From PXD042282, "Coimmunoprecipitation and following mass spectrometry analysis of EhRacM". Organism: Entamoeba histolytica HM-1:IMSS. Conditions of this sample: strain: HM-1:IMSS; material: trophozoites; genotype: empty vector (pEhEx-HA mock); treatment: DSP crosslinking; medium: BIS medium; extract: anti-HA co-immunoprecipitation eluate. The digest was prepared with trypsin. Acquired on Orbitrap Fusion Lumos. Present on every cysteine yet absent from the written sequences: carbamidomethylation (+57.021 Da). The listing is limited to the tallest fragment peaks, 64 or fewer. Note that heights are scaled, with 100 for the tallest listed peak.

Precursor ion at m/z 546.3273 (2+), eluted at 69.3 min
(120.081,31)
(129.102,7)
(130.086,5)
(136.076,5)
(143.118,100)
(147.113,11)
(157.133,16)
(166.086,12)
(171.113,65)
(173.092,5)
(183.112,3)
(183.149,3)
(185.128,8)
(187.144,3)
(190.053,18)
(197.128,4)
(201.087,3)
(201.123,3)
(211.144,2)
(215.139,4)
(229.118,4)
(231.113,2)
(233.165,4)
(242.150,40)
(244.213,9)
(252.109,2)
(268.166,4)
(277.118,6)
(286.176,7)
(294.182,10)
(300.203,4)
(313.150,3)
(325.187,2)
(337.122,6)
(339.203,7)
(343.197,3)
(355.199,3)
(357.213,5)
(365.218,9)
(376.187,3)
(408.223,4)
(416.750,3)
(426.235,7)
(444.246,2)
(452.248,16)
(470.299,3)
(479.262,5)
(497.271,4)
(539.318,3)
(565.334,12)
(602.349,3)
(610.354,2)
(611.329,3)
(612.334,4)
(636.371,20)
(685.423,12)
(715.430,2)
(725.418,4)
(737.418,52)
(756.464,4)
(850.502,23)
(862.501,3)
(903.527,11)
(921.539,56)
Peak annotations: {"147.113": "y1 +K", "294.182": "y2 +F", "365.218": "y3 +A", "452.248": "y4 +S", "565.334": "y5 +L", "636.371": "y6 +A", "737.418": "y7 +T", "850.502": "y8 +L", "921.539": "y9 +A", "171.113": "b2 +AV", "242.150": "b3 +A", "129.102": "y1-18", "130.086": "y1-17", "416.750": "y8-18^2", "903.527": "y9-18", "143.118": "a2", "157.133": "AL-28 internal", "173.092": "TA internal", "183.112": "LS-18 internal", "185.128": "AL internal", "187.144": "LT-28 internal", "197.128": "LT-18 internal", "201.123": "LS internal", "215.139": "LT internal", "268.166": "ALT-18 internal", "286.176": "ALT internal", "343.197": "ALSA internal", "357.213": "ALTA internal", "120.081": "F immonium"}
Rank 1: AVALTALSAFK, very strong
Modified residues: none
Calculated mass: 1090.6386 Da
Precursor error: +1.3 ppm
Cleavages seen: 9 of 10
Protein match: Eukaryotic translation initiation factor 3 subunit C N-terminal domain-containing protein (EHI_140610, C4M3N3)
Protein's organism: Entamoeba histolytica